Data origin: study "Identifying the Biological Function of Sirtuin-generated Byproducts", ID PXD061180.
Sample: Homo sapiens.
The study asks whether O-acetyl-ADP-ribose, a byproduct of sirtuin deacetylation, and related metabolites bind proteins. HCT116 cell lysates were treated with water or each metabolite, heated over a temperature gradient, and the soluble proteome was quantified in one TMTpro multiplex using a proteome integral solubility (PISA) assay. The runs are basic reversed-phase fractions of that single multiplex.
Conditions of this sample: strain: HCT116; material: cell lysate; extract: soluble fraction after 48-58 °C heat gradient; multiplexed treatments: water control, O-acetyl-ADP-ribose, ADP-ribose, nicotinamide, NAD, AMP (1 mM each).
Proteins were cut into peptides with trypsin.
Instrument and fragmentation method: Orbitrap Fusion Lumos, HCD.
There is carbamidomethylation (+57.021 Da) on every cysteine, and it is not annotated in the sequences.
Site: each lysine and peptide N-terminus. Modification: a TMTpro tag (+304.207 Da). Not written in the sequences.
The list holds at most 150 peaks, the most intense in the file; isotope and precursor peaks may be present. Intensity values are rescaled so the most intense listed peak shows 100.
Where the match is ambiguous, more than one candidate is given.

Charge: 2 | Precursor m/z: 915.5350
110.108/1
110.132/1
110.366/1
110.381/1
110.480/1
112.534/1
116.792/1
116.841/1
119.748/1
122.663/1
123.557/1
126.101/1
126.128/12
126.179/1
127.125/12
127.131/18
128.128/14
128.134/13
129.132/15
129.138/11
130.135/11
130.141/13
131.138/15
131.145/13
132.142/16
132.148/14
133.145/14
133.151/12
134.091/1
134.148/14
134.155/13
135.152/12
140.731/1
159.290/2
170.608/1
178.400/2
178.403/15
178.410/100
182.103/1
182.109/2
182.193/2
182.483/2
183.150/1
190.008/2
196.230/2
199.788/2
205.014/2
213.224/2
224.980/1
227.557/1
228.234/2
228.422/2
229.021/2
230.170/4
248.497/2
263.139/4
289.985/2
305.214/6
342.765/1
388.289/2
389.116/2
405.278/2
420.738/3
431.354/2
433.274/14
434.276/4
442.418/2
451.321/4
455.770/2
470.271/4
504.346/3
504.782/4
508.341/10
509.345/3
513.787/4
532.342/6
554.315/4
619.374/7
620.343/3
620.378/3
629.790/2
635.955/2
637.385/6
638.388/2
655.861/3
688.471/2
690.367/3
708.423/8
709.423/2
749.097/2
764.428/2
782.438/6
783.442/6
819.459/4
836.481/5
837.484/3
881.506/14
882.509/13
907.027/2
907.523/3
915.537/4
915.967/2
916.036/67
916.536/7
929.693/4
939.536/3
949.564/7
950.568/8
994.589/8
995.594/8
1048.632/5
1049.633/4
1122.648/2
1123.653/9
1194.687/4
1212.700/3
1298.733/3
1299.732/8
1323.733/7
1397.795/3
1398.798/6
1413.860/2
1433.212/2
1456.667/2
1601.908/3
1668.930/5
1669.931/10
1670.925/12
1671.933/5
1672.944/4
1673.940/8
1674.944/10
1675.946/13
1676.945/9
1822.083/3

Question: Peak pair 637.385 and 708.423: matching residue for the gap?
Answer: gap=71.038; residue=alanine (A); residue mass=71.037

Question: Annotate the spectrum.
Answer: 451.321 is y1 +K, 508.341 is y2 +G, 637.385 is y3 +E, 708.423 is y4 +A, 836.481 is y5 +Q, 949.564 is y6 +I, 1048.632 is y7 +V, 1298.733 is y9 +SY, 1397.795 is y10 +V, 433.274 is b1 +Q, 532.342 is b2 +V, 619.374 is b3 +S, 782.438 is b4 +Y, 881.506 is b5 +V, 994.589 is b6 +I, 1122.648 is b7 +Q, 819.459 is y5-17, 764.428 is b4-18, 405.278 is a1, 504.346 is a2, 907.027 is precursor-17^2, 915.537 is precursor^2, 305.214 is intact tag, 126.128 is reporter ion, 127.125 is reporter ion, 127.131 is reporter ion, 128.128 is reporter ion, 128.134 is reporter ion, 129.132 is reporter ion, 129.138 is reporter ion, 130.135 is reporter ion, 130.141 is reporter ion, 131.138 is reporter ion, 131.145 is reporter ion, 132.142 is reporter ion, 132.148 is reporter ion, 133.145 is reporter ion, 133.151 is reporter ion, 134.148 is reporter ion, 134.155 is reporter ion, 135.152 is reporter ion, 434.276 is b1 iso1, 509.345 is y2 iso1, 620.378 is b3 iso1, 638.388 is y3 iso1, 709.423 is y4 iso1, 783.442 is b4 iso1, 837.484 is y5 iso1, 882.509 is b5 iso1, 907.523 is precursor-17^2 iso1, 950.568 is y6 iso1, 995.594 is b6 iso1, 1049.633 is y7 iso1

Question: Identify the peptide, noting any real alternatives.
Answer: QVSYVIQAEGK, 99%